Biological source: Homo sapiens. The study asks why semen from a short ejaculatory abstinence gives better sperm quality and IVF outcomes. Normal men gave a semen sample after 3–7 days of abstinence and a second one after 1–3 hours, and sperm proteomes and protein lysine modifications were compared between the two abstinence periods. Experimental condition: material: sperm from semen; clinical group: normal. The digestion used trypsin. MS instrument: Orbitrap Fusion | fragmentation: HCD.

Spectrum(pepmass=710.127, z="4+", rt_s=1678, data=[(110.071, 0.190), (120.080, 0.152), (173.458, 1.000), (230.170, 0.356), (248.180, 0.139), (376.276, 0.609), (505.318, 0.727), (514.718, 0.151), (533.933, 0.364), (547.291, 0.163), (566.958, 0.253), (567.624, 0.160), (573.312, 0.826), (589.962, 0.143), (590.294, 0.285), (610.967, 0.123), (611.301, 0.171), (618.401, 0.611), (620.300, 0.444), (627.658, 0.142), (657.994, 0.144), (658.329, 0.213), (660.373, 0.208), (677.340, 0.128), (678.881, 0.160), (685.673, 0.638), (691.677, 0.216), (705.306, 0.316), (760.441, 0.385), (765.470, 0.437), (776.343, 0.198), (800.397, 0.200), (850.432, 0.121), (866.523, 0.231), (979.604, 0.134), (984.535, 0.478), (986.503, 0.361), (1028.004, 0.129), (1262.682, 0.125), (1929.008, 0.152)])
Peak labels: 376.28 y1 +K[TMT6plex], 505.32 y2 +E, 618.40 y3 +L, 765.47 y4 +F, 866.52 y5 +T, 979.60 y6 +L, 705.31 b4, 776.34 b5 +A, 514.72 b7++ +HD, 800.40 b10++ +VK[TMT6plex]D, 533.93 b10+++, 566.96 b11+++ +V, 620.30 b12+++ +C[Carbamidomethyl], 657.99 b13+++ +L, 691.68 b14+++ +T, 1028.00 b14-H2O++, 110.07 imm(H), 120.08 imm(F), 230.17 whole tag, 658.33 b13+++ isotope
Likeliest peptide: [TMT6plex]-AC[Carbamidomethyl]EDAHDVK[TMT6plex]DVC[Carbamidomethyl]LTFLEK[TMT6plex]
Confidence in the match: almost certain, 99%
Mods: a TMT 6/10/11-plex tag on the N-terminus, carbamidomethylation on C2, a TMT 6/10/11-plex tag on K9, carbamidomethylation on C12 and a TMT 6/10/11-plex tag on K18
Elemental formula: C115[13C]12H204N27[15N]3O38S2
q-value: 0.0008
Species: Homo sapiens
Precursor neutral mass: 2836.479 Da
Residues the ladder does not order: A1-D4, H6-D7, V8-D10